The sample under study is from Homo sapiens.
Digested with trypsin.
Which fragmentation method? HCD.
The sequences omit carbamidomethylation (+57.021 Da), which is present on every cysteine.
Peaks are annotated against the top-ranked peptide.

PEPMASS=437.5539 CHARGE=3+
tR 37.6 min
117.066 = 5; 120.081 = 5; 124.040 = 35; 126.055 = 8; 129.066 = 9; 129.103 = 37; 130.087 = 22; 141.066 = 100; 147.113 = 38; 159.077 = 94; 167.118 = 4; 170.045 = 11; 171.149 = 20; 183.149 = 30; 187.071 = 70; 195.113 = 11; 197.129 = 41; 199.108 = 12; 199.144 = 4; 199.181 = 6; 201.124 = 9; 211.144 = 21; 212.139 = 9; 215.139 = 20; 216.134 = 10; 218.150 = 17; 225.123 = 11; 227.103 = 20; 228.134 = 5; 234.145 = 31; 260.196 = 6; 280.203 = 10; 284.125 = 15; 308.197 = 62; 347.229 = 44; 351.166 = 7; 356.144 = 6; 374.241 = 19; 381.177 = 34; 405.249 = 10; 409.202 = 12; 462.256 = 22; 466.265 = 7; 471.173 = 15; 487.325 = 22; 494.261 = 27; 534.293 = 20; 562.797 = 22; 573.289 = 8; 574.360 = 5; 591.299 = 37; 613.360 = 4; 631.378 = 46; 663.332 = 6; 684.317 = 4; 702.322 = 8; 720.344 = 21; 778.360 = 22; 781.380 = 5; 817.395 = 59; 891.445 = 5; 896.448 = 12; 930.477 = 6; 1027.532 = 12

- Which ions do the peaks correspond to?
  y1 (147.11), y2 (234.15), y3 (347.23), y4 (462.26), y5 (591.30), y7 (817.40), y7++ (409.20), y8 (930.48), y9 (1027.53), y10++ (562.80), b2 (187.07), b3 (284.13), b4 (381.18), b5 (494.26), y1-H2O (129.10), y1-NH3 (130.09), y2-H2O (216.13), y5-H2O (573.29), a2 (159.08), a5 (466.27), int(PP-CO) (167.12), int(PL-CO) (183.15), int(PP) (195.11), int(EP-CO) (199.11), int(LS) (201.12), int(PL) (211.14), int(EP) (227.10), int(PPL) (308.20), int(PEE) (356.14), int(PPLP) (405.25), int(PEED) (471.17), int(PPLPE) (534.29), int(PPLPEE) (663.33)

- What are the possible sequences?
  GEPPLPEEDLSK (0.99)

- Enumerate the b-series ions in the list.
  b2, b3, b4 and b5.

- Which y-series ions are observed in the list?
  y1, y2, y3, y4, y5, y7, y8, y9 and y10.

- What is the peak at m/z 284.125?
  The ion at m/z 284.125 is b3, corresponding to the first 3 residues (GEP), charge 1+.

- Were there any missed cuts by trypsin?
  The peptide contains none.